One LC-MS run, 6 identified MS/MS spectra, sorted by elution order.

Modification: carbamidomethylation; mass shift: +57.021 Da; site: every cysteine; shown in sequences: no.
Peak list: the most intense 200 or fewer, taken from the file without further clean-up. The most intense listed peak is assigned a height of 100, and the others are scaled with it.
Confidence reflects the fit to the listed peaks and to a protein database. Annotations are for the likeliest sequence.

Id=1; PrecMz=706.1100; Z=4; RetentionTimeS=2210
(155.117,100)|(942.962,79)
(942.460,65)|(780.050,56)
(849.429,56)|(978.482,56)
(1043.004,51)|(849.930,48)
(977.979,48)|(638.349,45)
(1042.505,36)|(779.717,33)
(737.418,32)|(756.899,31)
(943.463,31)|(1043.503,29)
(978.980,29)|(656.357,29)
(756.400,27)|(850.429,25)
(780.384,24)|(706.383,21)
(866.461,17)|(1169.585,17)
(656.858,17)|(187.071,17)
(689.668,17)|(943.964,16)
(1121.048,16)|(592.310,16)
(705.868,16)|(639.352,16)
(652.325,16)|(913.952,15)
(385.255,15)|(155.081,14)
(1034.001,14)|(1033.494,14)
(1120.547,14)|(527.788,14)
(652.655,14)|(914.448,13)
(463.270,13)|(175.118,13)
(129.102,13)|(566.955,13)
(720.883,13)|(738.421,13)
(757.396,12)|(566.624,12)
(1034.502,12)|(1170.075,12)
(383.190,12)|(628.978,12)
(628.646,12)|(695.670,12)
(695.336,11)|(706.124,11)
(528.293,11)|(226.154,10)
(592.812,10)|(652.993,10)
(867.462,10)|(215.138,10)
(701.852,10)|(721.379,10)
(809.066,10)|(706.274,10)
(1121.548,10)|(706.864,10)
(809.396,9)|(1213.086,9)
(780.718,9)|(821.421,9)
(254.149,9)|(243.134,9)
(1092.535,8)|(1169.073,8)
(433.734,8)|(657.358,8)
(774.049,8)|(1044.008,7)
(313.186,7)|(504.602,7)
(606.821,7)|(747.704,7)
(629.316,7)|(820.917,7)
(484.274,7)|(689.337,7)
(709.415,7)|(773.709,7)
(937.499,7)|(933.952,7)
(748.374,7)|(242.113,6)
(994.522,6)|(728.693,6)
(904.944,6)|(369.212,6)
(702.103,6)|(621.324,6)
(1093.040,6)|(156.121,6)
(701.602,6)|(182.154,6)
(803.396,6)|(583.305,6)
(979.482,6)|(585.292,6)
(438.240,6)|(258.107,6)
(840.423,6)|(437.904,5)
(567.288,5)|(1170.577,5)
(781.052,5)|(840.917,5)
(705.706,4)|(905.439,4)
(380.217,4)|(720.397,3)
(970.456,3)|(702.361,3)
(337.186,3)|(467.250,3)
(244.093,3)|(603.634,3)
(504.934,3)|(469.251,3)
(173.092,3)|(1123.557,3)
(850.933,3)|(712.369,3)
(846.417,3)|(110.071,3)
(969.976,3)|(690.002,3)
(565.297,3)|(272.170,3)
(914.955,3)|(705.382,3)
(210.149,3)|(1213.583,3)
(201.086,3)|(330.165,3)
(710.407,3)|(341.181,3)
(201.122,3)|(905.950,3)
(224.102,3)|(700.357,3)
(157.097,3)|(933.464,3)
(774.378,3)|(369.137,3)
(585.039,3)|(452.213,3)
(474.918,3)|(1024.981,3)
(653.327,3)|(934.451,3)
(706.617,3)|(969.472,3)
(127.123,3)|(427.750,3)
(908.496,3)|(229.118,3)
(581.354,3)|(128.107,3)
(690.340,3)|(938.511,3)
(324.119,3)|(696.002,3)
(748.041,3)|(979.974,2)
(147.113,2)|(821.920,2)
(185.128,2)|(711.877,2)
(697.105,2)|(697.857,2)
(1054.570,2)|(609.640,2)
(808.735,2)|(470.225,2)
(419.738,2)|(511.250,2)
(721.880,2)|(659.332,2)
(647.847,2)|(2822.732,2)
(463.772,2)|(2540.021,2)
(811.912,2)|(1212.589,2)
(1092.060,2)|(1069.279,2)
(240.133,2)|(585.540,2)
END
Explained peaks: 175.118 = y1, 385.255 = y3, 427.750 = y8++, 463.270 = y9++, 1054.570 = y10, 527.788 = y10++, 592.310 = y11++, 656.357 = y12++, 437.904 = y12+++, 720.883 = y13++, 756.400 = y14++, 504.602 = y14+++, 820.917 = y15++, 849.429 = y16++, 566.624 = y16+++, 913.952 = y17++, 609.640 = y17+++, 942.460 = y18++, 628.646 = y18+++, 977.979 = y19++, 652.325 = y19+++, 1042.505 = y20++, 695.336 = y20+++, 1120.547 = y22++, 1169.073 = y23++, 779.717 = y23+++, 1212.589 = y24++, 808.735 = y24+++, 581.354 = y5-NH3, 709.415 = y6-NH3, 908.496 = y9-NH3, 583.305 = y11-H2O++, 647.847 = y12-NH3++, 711.877 = y13-H2O++, 712.369 = y13-NH3++, 811.912 = y15-H2O++, 840.423 = y16-H2O++, 904.944 = y17-H2O++, 933.464 = y18-H2O++, 933.952 = y18-NH3++, 969.472 = y19-NH3++, 1033.494 = y20-H2O++, 380.217 = b3-H2O, 467.250 = b4-H2O, 621.324 = b6-H2O, 720.397 = b7-H2O, 128.107 = a1, 701.602 = precursor-H2O++++, 701.852 = precursor-NH3++++, 129.102 = internal-GV-CO, 155.081 = internal-PG, 157.097 = internal-GV, 173.092 = internal-EA-CO, 187.071 = internal-GE, 201.086 = internal-EA, 201.122 = internal-VE-CO, 215.138 = internal-LE-CO, 224.102 = internal-SPG-H2O, 229.118 = internal-VE, 242.113 = internal-SPG, 243.134 = internal-LE, 244.093 = internal-GEG, 254.149 = internal-PGV, 258.107 = internal-EAG, 330.165 = internal-LES, 341.181 = internal-SPGV, 383.190 = internal-PGVE, 511.250 = internal-PGVEAG, 438.240 = y12+++ isotope, 463.772 = y9++ isotope, 504.934 = y14+++ isotope, 528.293 = y10++ isotope, 566.955 = y16+++ isotope, 567.288 = y16+++ 2nd isotope, 592.812 = y11++ isotope, 628.978 = y18+++ isotope, 629.316 = y18+++ 2nd isotope, 652.655 = y19+++ isotope, 652.993 = y19+++ 2nd isotope, 653.327 = y19+++ 3rd isotope, 656.858 = y12++ isotope, 657.358 = y12++ 2nd isotope, 695.670 = y20+++ isotope, 696.002 = y20+++ 2nd isotope, 702.103 = precursor-NH3++++ isotope, 702.361 = precursor-NH3++++ 2nd isotope, 721.379 = y13++ isotope, 721.880 = y13++ 2nd isotope, 756.899 = y14++ isotope, 757.396 = y14++ 2nd isotope, 780.050 = y23+++ isotope, 780.384 = y23+++ 2nd isotope, 780.718 = y23+++ 3rd isotope, 821.421 = y15++ isotope, 821.920 = y15++ 2nd isotope, 840.917 = y16-H2O++ isotope, 849.930 = y16++ isotope, 850.429 = y16++ 2nd isotope, 850.933 = y16++ 3rd isotope, 905.439 = y17-H2O++ isotope, 914.448 = y17++ isotope, 914.955 = y17++ 2nd isotope, 934.451 = y18-NH3++ isotope, 942.962 = y18++ isotope, 943.463 = y18++ 2nd isotope, 943.964 = y18++ 3rd isotope, 969.976 = y19-NH3++ isotope, 978.482 = y19++ isotope, 978.980 = y19++ 2nd isotope, 979.482 = y19++ 3rd isotope, 1034.001 = y20-H2O++ isotope, 1034.502 = y20-H2O++ 2nd isotope, 1043.004 = y20++ isotope, 1043.503 = y20++ 2nd isotope, 1044.008 = y20++ 3rd isotope, 1121.048 = y22++ isotope, 1121.548 = y22++ 2nd isotope
Peptide call: (ac)-LLESPGVEAGEGEAEKEEAGAQGRPLR (prob. 90%)
Mods: acetylation on the N-terminus
Precursor neutral mass: 2820.411 Da

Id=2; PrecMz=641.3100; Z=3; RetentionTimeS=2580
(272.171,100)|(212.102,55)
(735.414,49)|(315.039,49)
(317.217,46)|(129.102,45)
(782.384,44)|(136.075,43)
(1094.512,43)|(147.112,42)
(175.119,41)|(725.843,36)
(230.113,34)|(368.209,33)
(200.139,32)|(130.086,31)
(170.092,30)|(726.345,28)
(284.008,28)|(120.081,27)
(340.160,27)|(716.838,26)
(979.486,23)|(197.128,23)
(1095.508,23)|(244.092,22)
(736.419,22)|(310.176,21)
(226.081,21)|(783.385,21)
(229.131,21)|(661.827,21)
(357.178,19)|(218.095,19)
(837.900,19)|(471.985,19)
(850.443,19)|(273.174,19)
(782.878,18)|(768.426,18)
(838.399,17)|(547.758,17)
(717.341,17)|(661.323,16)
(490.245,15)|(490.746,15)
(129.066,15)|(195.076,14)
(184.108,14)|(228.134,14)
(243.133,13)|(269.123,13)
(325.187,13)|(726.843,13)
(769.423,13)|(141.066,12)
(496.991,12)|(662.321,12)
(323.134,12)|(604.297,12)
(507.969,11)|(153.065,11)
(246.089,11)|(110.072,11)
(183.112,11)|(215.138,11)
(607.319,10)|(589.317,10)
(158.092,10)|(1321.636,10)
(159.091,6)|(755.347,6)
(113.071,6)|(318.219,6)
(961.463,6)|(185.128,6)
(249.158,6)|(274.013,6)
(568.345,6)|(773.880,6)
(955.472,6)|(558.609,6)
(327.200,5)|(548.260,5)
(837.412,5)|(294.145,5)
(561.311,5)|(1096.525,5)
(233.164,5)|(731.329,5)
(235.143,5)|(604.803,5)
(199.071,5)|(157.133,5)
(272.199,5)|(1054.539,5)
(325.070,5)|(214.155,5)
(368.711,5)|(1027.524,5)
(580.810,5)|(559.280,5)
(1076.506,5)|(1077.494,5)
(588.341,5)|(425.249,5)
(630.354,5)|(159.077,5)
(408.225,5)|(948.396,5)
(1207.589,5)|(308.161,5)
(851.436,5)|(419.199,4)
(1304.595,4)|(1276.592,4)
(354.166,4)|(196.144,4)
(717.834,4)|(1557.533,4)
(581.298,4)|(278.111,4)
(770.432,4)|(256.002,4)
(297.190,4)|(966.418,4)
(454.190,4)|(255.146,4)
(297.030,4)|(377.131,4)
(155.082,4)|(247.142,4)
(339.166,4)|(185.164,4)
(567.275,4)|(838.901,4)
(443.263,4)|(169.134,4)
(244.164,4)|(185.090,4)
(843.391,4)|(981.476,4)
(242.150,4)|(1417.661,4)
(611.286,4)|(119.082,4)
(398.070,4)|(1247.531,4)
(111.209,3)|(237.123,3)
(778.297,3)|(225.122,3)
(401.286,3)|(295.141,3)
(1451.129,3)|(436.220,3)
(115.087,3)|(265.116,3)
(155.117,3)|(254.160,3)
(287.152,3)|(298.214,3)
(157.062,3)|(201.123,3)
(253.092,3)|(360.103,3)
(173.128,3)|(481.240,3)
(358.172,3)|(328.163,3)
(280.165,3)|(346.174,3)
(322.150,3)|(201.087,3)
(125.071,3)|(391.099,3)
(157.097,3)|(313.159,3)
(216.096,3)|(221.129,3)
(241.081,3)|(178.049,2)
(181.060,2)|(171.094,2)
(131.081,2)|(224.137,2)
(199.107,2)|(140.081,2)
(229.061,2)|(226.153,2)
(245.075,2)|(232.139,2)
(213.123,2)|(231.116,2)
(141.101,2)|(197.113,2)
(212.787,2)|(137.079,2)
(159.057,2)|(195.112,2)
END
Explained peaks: 147.112 = y1, 317.217 = y3, 588.341 = y5, 735.414 = y6, 368.209 = y6++, 850.443 = y7, 979.486 = y8, 490.245 = y8++, 1094.512 = y9, 547.758 = y9++, 1207.589 = y10, 604.297 = y10++, 1321.636 = y11, 661.323 = y11++, 725.843 = y12++, 782.384 = y13++, 129.066 = b2, 230.113 = b3, 358.172 = b4, 129.102 = y1-H2O, 130.086 = y1-NH3, 961.463 = y8-H2O, 481.240 = y8-H2O++, 1076.506 = y9-H2O, 1077.494 = y9-NH3, 1304.595 = y11-NH3, 716.838 = y12-H2O++, 773.880 = y13-NH3++, 837.412 = y14-H2O++, 837.900 = y14-NH3++, 212.102 = b3-H2O, 340.160 = b4-H2O, 131.081 = internal-GT-CO, 141.066 = internal-GT-H2O, 159.077 = internal-GT, 200.139 = internal-NI-CO, 214.155 = internal-QI-CO, 215.138 = internal-IE-CO, 216.096 = internal-EN-CO, 225.122 = internal-IE-H2O, 226.081 = internal-EN-H2O, 228.134 = internal-NI, 242.150 = internal-QI, 243.133 = internal-IE, 244.092 = internal-EN, 245.075 = internal-DE, 339.166 = internal-IEN-H2O, 357.178 = internal-IEN, 360.103 = internal-DED, 120.081 = immonium F, 231.116 = b3 isotope, 318.219 = y3 isotope, 368.711 = y6++ isotope, 490.746 = y8++ isotope, 548.260 = y9++ isotope, 604.803 = y10++ isotope, 661.827 = y11++ isotope, 717.341 = y12-H2O++ isotope, 726.345 = y12++ isotope, 726.843 = y12++ 2nd isotope, 736.419 = y6 isotope, 782.878 = y13++ isotope, 783.385 = y13++ 2nd isotope, 838.399 = y14-NH3++ isotope, 838.901 = y14-NH3++ 2nd isotope, 1095.508 = y9 isotope
Peptide call: AGTQIENIDEDFRDGLK isolated at M+1 (prob. 85%); or AGTQ(deam)IENIDEDFRDGLK (prob. 5%)
Mods: none
Precursor neutral mass: 1920.908 Da (M+1 peak)

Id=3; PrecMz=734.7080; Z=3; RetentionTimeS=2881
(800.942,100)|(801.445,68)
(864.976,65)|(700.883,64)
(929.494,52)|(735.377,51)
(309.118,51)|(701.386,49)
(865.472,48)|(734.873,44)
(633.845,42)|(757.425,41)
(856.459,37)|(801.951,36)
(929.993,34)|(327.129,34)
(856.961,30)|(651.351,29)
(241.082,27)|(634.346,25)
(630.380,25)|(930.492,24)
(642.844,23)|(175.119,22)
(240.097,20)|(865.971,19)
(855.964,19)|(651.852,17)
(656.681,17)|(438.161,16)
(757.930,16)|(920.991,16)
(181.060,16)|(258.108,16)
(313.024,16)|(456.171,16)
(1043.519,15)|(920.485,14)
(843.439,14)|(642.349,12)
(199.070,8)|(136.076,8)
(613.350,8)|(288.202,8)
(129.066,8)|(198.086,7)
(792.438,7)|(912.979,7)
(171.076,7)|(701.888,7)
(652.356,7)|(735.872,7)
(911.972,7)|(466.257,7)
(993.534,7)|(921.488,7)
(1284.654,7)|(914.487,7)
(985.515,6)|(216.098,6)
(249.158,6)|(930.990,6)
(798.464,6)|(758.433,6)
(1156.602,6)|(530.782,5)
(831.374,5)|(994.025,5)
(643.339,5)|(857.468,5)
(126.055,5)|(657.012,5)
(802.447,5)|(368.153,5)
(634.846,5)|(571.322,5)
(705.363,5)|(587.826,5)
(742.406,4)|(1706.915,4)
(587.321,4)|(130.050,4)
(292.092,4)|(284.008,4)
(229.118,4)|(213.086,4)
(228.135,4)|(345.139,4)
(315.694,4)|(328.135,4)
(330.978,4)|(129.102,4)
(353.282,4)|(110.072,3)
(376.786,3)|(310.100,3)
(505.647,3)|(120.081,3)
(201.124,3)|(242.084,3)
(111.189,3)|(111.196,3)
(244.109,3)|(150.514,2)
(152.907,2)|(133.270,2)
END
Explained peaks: 175.119 = y1, 288.202 = y2, 630.380 = y4, 315.694 = y4++, 466.257 = y7++, 530.782 = y8++, 587.321 = y9++, 651.351 = y10++, 700.883 = y11++, 757.425 = y12++, 800.942 = y13++, 864.976 = y14++, 929.494 = y15++, 345.139 = b3, 613.350 = y4-NH3, 843.439 = y6-NH3, 914.487 = y7-NH3, 1043.519 = y8-NH3, 1156.602 = y9-NH3, 642.349 = y10-H2O++, 855.964 = y14-H2O++, 856.459 = y14-NH3++, 920.485 = y15-H2O++, 199.070 = b2-H2O, 327.129 = b3-H2O, 456.171 = b4-H2O, 198.086 = internal-SQ-H2O, 201.124 = internal-SL, 216.098 = internal-SQ, 228.135 = internal-VQ, 240.097 = internal-QE-H2O, 258.108 = internal-QE, 328.135 = b3-H2O isotope, 587.826 = y9++ isotope, 651.852 = y10++ isotope, 652.356 = y10++ 2nd isotope, 701.386 = y11++ isotope, 701.888 = y11++ 2nd isotope, 757.930 = y12++ isotope, 758.433 = y12++ 2nd isotope, 801.445 = y13++ isotope, 801.951 = y13++ 2nd isotope, 802.447 = y13++ 3rd isotope, 856.961 = y14-NH3++ isotope, 857.468 = y14-NH3++ 2nd isotope, 865.472 = y14++ isotope, 865.971 = y14++ 2nd isotope, 920.991 = y15-H2O++ isotope, 921.488 = y15-H2O++ 2nd isotope, 929.993 = y15++ isotope, 930.492 = y15++ 2nd isotope, 930.990 = y15++ 3rd isotope
Peptide call: ESQEQSLVQLEATEWRLR (prob. 98%)
Mods: none
Precursor neutral mass: 2201.102 Da

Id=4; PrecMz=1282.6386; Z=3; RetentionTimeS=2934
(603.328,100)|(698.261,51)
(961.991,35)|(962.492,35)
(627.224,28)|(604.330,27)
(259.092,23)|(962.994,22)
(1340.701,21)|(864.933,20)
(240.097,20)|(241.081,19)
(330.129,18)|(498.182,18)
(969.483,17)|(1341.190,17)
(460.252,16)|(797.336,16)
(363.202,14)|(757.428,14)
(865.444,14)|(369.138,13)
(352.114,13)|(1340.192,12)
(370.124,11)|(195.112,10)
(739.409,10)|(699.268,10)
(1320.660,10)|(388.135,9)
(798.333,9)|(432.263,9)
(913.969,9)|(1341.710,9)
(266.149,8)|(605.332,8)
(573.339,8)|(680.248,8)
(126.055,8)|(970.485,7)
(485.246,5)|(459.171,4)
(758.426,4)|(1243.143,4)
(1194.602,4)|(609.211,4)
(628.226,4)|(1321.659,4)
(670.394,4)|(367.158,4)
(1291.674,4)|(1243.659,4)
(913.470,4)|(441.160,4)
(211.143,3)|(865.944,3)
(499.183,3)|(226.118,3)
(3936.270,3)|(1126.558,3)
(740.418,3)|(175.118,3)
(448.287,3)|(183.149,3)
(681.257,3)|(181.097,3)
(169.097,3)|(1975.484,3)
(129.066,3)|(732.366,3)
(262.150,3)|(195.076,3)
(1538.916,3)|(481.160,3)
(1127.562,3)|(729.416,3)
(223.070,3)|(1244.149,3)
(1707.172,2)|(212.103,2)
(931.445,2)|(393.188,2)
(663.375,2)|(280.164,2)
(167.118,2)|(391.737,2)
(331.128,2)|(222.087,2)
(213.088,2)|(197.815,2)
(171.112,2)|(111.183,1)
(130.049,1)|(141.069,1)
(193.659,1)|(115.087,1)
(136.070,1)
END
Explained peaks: 175.118 = y1, 262.150 = y2, 393.188 = y3, 603.328 = y5, 969.483 = y9, 485.246 = y9++, 1194.602 = y11, 732.366 = y14++, 864.933 = y17++, 913.470 = y18++, 961.991 = y19++, 1243.143 = y25++, 1291.674 = y26++, 1340.192 = y27++, 240.097 = b2, 369.138 = b3, 498.182 = b4, 627.224 = b5, 698.261 = b6, 797.336 = b7, 222.087 = b2-H2O, 223.070 = b2-NH3, 352.114 = b3-NH3, 481.160 = b4-NH3, 609.211 = b5-H2O, 680.248 = b6-H2O, 212.103 = a2, 167.118 = internal-PP-CO, 169.097 = internal-PA, 171.112 = internal-AV, 183.149 = internal-PL-CO, 195.112 = internal-PP, 211.143 = internal-PL, 213.088 = internal-DP, 226.118 = internal-QP, 241.081 = internal-EE-H2O, 259.092 = internal-EE, 266.149 = internal-PPA, 330.129 = internal-EEA, 363.202 = internal-PPPA, 367.158 = internal-PPGD, 370.124 = internal-EEE-H2O, 388.135 = internal-EEE, 459.171 = internal-EEEA, 460.252 = internal-PPPPA, 573.339 = internal-PPPAPL, 499.183 = b4 isotope, 604.330 = y5 isotope, 605.332 = y5 2nd isotope, 628.226 = b5 isotope, 681.257 = b6-H2O isotope, 699.268 = b6 isotope, 798.333 = b7 isotope, 962.492 = y19++ isotope, 962.994 = y19++ 2nd isotope, 970.485 = y9 isotope, 1340.701 = y27++ isotope
Peptide call: (pyro)-QQEEEAVELQPPPPAPLSPPPPAPTAPQPPGDPLMSR (prob. 99%)
Mods: cyclisation to pyroglutamate on the N-terminus
Precursor neutral mass: 3844.894 Da

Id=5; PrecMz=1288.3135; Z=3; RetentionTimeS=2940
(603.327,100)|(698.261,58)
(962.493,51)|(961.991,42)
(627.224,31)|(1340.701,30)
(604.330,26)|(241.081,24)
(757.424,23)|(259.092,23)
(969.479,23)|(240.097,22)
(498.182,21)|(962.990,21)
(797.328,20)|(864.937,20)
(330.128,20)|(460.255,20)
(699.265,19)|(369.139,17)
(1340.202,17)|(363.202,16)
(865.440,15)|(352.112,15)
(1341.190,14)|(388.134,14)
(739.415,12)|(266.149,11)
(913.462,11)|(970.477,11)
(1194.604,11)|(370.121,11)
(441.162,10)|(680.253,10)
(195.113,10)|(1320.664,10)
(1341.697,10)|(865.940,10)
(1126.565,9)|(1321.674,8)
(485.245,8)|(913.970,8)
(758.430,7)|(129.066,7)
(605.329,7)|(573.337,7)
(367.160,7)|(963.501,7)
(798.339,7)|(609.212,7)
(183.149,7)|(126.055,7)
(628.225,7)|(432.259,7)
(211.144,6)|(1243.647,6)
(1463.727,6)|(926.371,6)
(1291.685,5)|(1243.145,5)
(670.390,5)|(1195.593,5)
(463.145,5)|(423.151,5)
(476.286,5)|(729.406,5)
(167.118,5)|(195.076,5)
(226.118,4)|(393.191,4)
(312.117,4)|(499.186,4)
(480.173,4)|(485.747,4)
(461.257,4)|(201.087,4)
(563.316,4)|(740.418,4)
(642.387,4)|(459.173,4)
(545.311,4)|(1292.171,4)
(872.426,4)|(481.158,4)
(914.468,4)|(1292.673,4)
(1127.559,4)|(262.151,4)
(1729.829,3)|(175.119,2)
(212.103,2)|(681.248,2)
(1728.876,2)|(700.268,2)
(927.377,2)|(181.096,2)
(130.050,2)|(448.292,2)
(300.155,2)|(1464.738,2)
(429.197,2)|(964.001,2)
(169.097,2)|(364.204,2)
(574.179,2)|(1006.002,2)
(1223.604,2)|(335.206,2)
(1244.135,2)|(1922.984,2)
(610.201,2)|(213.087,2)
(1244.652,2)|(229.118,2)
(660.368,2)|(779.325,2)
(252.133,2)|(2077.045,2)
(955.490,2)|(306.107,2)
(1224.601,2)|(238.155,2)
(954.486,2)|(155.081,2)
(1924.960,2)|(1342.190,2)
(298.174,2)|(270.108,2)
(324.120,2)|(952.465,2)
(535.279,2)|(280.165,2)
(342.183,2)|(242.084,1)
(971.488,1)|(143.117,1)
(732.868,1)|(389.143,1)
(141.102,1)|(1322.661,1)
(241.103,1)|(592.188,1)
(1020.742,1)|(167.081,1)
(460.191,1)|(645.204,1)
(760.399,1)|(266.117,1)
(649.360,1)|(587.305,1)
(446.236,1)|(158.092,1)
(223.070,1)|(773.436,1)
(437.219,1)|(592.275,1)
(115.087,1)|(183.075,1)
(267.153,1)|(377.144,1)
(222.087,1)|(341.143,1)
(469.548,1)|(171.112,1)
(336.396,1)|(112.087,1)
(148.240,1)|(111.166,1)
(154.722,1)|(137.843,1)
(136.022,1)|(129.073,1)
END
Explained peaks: 175.119 = y1, 262.151 = y2, 393.191 = y3, 603.327 = y5, 872.426 = y8, 969.479 = y9, 485.245 = y9++, 1194.604 = y11, 1463.727 = y14, 1728.876 = y17, 864.937 = y17++, 913.462 = y18++, 1922.984 = y19, 961.991 = y19++, 1243.145 = y25++, 1291.685 = y26++, 1340.202 = y27++, 158.092 = y1-NH3, 952.465 = y9-NH3, 240.097 = b2-NH3, 369.139 = b3-NH3, 498.182 = b4-NH3, 627.224 = b5-NH3, 698.261 = b6-NH3, 797.328 = b7-NH3, 926.371 = b8-NH3, 141.102 = internal-PA-CO, 143.117 = internal-AV-CO, 155.081 = internal-PG, 167.118 = internal-PP-CO, 169.097 = internal-PA, 171.112 = internal-AV, 183.075 = internal-EA-H2O, 183.149 = internal-PL-CO, 195.113 = internal-PP, 201.087 = internal-EA, 211.144 = internal-PL, 213.087 = internal-DP, 226.118 = internal-QP, 229.118 = internal-VE, 241.081 = internal-EE-H2O, 252.133 = internal-PPG, 259.092 = internal-EE, 266.149 = internal-PPA, 270.108 = internal-PGD, 280.165 = internal-PLS-H2O, 298.174 = internal-PLS, 300.155 = internal-EAV, 312.117 = internal-EEA-H2O, 330.128 = internal-EEA, 342.183 = internal-PLM, 363.202 = internal-PPPA, 367.160 = internal-PPGD, 370.121 = internal-EEE-H2O, 388.134 = internal-EEE, 429.197 = internal-EEAV, 459.173 = internal-EEEA, 460.255 = internal-PPPPA, 476.286 = internal-PPAPL, 563.316 = internal-PPAPLS, 573.337 = internal-PPPAPL, 592.275 = internal-PQPPGD, 112.087 = immonium R-NH3, 241.103 = b2-NH3 isotope, 242.084 = internal-EE-H2O isotope, 267.153 = internal-PPA isotope, 364.204 = internal-PPPA isotope, 461.257 = internal-PPPPA isotope, 485.747 = y9++ isotope, 499.186 = b4-NH3 isotope, 604.330 = y5 isotope, 605.329 = y5 2nd isotope, 628.225 = b5-NH3 isotope, 699.265 = b6-NH3 isotope, 700.268 = b6-NH3 2nd isotope, 865.440 = y17++ isotope, 865.940 = y17++ 2nd isotope, 913.970 = y18++ isotope, 914.468 = y18++ 2nd isotope, 927.377 = b8-NH3 isotope, 962.493 = y19++ isotope, 962.990 = y19++ 2nd isotope, 970.477 = y9 isotope, 971.488 = y9 2nd isotope, 1243.647 = y25++ isotope, 1340.701 = y27++ isotope, 1464.738 = y14 isotope
Peptide call: QQEEEAVELQPPPPAPLSPPPPAPTAPQPPGDPLMSR (prob. 90%)
Mods: none
Precursor neutral mass: 3861.919 Da

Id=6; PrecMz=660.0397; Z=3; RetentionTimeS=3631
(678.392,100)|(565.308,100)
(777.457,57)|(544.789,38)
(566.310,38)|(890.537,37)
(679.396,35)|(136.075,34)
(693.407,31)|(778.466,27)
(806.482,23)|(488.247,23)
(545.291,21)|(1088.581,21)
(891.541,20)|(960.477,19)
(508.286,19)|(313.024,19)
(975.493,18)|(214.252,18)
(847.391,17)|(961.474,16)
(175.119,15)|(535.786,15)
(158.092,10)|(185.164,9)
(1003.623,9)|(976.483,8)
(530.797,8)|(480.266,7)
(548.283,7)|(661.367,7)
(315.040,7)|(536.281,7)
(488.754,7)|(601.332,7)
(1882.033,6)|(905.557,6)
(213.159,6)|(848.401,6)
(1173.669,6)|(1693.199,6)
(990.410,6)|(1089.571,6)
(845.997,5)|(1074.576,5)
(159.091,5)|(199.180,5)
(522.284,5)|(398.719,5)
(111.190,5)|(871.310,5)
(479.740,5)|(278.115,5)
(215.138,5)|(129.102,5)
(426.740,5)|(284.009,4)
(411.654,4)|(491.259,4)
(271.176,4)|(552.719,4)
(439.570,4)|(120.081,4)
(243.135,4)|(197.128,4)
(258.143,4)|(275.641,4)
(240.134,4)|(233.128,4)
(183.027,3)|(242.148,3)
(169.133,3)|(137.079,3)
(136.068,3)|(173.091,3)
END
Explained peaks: 175.119 = y1, 508.286 = y4, 565.308 = y5, 678.392 = y6, 777.457 = y7, 890.537 = y8, 1003.623 = y9, 975.493 = b8, 488.247 = b8++, 1088.581 = b9, 544.789 = b9++, 601.332 = b10++, 158.092 = y1-NH3, 271.176 = y2-NH3, 491.259 = y4-NH3, 548.283 = y5-NH3, 479.740 = b8-NH3++, 535.786 = b9-H2O++, 536.281 = b9-NH3++, 173.091 = internal-TA, 185.164 = internal-LV-CO, 213.159 = internal-LV, 215.138 = internal-EI-CO, 243.135 = internal-EI, 278.115 = internal-GGY, 136.075 = immonium Y, 137.079 = immonium Y isotope, 545.291 = b9++ isotope, 566.310 = y5 isotope, 679.396 = y6 isotope, 778.466 = y7 isotope, 891.541 = y8 isotope
Peptide call: KRYPTAEEILVLGGYLR (prob. 90%)
Mods: none
Precursor neutral mass: 1977.097 Da

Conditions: The origin of the sample is Homo sapiens. Digested with trypsin. The data were collected using HCD fragmentation.